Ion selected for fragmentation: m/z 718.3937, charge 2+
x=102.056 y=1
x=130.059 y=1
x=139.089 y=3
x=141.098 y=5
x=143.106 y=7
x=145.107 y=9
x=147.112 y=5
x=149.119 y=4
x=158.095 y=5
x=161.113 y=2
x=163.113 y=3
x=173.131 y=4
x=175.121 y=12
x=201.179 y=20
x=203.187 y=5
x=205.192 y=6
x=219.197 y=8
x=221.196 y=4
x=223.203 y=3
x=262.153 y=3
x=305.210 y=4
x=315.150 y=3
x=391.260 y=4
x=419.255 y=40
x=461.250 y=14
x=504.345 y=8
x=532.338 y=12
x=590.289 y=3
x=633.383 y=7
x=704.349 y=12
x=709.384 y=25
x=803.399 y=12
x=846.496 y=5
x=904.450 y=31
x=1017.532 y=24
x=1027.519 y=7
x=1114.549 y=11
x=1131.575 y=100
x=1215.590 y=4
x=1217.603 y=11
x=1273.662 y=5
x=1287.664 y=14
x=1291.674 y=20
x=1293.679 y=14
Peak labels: 175.121 = y1; 262.153 = y2; 461.250 = y4; 590.289 = y5; 803.399 = y7; 904.450 = y8; 1017.532 = y9; 419.255 = b1; 532.338 = b2; 633.383 = b3; 846.496 = b5; 158.095 = y1-NH3; 391.260 = a1; 504.345 = a2; 709.384 = p-H2O^2; 102.056 = immonium E
Top candidate: (itraq8)-NITVNEAQSR
Confidence in the match: firm
Runners-up: none
Precursor mass error: -0.4 ppm
Explained intensity: 41%
Cleavages seen: 7 of 9
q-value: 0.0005
Precursor neutral mass: 1434.773 Da

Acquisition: The study's record names Lupinus albus and Lupinus mutabilis. Sample conditions: material: embryonic axes; time: 96 h in vitro culture; medium: Heller medium. Protein cleavage by trypsin. Data acquired on Q Exactive.